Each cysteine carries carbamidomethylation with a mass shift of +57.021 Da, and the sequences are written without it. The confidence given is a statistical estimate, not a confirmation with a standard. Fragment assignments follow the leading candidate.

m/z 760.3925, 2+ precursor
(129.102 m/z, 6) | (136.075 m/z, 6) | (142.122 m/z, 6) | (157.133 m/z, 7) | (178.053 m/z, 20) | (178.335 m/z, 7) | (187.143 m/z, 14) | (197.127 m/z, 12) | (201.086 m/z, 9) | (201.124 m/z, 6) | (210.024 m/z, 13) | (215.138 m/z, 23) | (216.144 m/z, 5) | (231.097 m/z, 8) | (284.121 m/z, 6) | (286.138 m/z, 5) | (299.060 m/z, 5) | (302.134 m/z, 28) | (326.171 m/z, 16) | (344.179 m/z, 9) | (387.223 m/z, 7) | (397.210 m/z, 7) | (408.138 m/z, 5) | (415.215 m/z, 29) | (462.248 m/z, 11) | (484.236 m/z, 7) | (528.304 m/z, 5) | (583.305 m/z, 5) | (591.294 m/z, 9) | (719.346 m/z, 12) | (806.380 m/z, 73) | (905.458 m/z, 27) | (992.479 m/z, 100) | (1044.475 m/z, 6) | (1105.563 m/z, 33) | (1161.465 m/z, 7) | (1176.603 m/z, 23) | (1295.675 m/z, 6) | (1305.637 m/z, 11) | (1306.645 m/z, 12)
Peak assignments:
462.248: y4+
591.294: y5+
719.346: y6+
806.380: y7+
905.458: y8+
992.479: y9+
1105.563: y10+
1176.603: y11+
1305.637: y12+
215.138: b2+
344.179: b3+
415.215: b4+
528.304: b5+
197.127: b2-H2O+
326.171: b3-H2O+
397.210: b4-H2O+
1295.675: b12-H2O+
187.143: a2+
387.223: a4+
201.086: int. EA
201.124: int. LS
231.097: int. TE
284.121: int. TEA-H2O
302.134: int. TEA
1306.645: y12+ isotope
Best hit: ITEALSVSQERVGM (almost certain)
Modifications: none; Formula: C63H110N18O23S; Calculated monoisotopic mass: 1518.7712 Da; Share of listed intensity explained: 82%; Bonds covered: 9 of 13; From protein: Histone H1t (H1-6, P22492); Order taken from the database: I1-T2, R11-M14

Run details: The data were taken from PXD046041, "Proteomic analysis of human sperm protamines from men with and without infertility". Sample from Homo sapiens. Recorded for this sample: material: sperm; extract: acid-extracted protamines, gel bands of protamine 1 and 2. The protease used was chymotrypsin. Mass spectrometer used: Orbitrap Fusion Lumos.